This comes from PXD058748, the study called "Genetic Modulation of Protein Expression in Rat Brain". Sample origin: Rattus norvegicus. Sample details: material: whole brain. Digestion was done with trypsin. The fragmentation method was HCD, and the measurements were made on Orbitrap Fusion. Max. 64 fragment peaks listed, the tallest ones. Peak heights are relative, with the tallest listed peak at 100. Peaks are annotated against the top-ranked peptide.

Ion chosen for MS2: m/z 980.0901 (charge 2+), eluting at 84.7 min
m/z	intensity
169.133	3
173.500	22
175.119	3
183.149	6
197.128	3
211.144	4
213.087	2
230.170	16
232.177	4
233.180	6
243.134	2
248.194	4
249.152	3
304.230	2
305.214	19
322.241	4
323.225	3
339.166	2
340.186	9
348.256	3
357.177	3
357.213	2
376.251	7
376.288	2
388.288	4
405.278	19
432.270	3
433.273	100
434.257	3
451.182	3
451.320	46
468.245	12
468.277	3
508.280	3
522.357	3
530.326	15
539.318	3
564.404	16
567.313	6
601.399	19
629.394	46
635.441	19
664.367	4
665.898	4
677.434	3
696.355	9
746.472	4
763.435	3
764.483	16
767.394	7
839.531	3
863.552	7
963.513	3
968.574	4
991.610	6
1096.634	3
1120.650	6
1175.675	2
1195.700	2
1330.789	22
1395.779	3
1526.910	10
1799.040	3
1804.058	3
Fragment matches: 451.32 y1 +K(+304.21), 564.40 y2 +L, 635.44 y3 +A, 764.48 y4 +E, 863.55 y5 +V, 991.61 y6 +Q, 1120.65 y7 +E, 1330.79 y9 +PL, 665.90 y9(2+), 1526.91 y11 +PV, 433.27 b1 +(+304.21)-Q, 530.33 b2 +P, 629.39 b3 +V, 839.53 b5 +PL, 968.57 b6 +E, 1096.63 b7 +Q, 1195.70 b8 +V, 1395.78 b10 +EA, 746.47 y4-H2O, 405.28 a1, 601.40 a3, 169.13 PV-CO internal, 183.15 PL-CO internal, 197.13 PV internal, 211.14 PL internal, 243.13 LE internal, 339.17 EQV-H2O internal, 340.19 PLE internal, 357.18 EQV internal, 468.25 PLEQ internal, 567.31 PLEQV internal, 664.37 PVPLEQ internal, 696.36 PLEQVE internal, 305.21 whole tag
Match: (+304.21)-QPVPLEQVEALK(+304.21) - 99%
PTMs: a TMTpro tag on the N-terminus and a TMTpro tag on K12
Molecular formula: C77[13C]14H153N17[15N]4O25
Monoisotopic mass: 1958.1698 Da
Mass error: -2.1 ppm
Share of listed intensity explained: 77%
Observed mass: 1958.166 Da